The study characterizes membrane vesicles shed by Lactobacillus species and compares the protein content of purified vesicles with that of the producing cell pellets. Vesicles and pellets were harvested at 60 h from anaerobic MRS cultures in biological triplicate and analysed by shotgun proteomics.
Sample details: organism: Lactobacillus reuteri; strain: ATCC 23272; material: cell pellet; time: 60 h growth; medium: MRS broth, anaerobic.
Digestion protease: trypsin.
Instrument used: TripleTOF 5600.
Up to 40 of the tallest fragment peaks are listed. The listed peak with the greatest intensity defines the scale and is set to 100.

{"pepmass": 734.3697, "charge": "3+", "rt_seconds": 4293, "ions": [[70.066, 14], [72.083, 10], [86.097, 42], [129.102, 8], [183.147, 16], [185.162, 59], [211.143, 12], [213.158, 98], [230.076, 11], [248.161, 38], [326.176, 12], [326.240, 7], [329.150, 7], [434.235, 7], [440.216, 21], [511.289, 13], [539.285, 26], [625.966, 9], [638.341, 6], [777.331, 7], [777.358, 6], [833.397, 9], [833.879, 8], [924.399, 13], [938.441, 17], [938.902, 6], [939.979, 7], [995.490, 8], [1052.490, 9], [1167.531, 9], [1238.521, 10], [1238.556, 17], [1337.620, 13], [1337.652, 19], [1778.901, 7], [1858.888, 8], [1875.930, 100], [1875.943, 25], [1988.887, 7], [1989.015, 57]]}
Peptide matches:
- LVLPIDNVVADKFNNDADTK	99%
Explained intensity: 84%; Observed mass: 2200.087 Da; Order not fixed by the main ion series: L1-V2, D6-V8, N14-D16, A17-D18, T19-K20
Annotated peaks: 248.16 -> y2, 434.24 -> y4, 777.33 -> y7, 924.40 -> y8, 1052.49 -> y9, 1167.53 -> y10, 1238.56 -> y11, 1337.62 -> y12, 833.40 -> y15²⁺, 1778.90 -> y16, 1875.93 -> y17, 938.44 -> y17²⁺, 625.97 -> y17³⁺, 1989.02 -> y18, 213.16 -> b2, 326.24 -> b3, 129.10 -> y1-H2O, 1858.89 -> y17-NH3, 185.16 -> a2, 183.15 -> int LP-CO, 211.14 -> int LP, 230.08 -> int DN, 440.22 -> int PIDN, 539.29 -> int PIDNV, 638.34 -> int PIDNVV, 70.07 -> P immonium, 72.08 -> V immonium, 86.10 -> L/I immonium